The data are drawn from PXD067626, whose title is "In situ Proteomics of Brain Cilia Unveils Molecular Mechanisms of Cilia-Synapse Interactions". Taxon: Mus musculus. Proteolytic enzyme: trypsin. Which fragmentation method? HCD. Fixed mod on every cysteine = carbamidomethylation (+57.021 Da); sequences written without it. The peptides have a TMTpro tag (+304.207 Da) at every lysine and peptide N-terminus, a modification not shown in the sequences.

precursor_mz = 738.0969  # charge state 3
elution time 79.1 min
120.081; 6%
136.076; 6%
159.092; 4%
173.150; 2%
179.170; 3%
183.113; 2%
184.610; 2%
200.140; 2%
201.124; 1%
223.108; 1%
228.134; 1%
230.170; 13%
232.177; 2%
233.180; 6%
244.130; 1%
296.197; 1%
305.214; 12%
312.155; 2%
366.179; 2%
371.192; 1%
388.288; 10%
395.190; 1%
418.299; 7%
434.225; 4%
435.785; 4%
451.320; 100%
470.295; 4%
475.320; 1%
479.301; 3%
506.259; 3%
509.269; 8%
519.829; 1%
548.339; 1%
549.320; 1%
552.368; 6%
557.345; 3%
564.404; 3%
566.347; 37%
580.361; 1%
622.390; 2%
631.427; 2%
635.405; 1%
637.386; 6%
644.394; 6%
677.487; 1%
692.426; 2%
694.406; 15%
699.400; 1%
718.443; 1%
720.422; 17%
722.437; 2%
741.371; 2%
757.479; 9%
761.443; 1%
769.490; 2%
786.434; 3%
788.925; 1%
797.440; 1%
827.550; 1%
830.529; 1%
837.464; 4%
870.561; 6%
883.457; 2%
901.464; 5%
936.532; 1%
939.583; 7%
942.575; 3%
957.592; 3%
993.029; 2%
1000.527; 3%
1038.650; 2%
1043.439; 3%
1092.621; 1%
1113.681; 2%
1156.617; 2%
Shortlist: {"IPELLSVGVVDSM[Oxidation]TK": "99%"}
Formula: C86[13C]14H172N18[15N]4O30S | Calculated mass: 2211.2682 Da | Cleavages seen: 13 of 14 | Protein's organism: Mus musculus | Measured neutral mass: 2211.269 Da
Ion assignments: internal-LS-H2O 183.113, internal-LS 201.124, internal-SVG 244.130, tag ion 305.214, internal-GVVD 371.192, b1 418.299, y1 451.320, y2 552.368, y3-CH4SO 635.405, b3 644.394, y3 699.400, y4-CH4SO 722.437, b4 757.479, y4 786.434, y5-CH4SO 837.464, b5 870.561, y5-H2O 883.457, y5 901.464, y6-CH4SO 936.532, b6-H2O 939.583, b6 957.592, y6 1000.527, b7-H2O 1038.650, y8-CH4SO 1092.621, b8 1113.681, y8 1156.617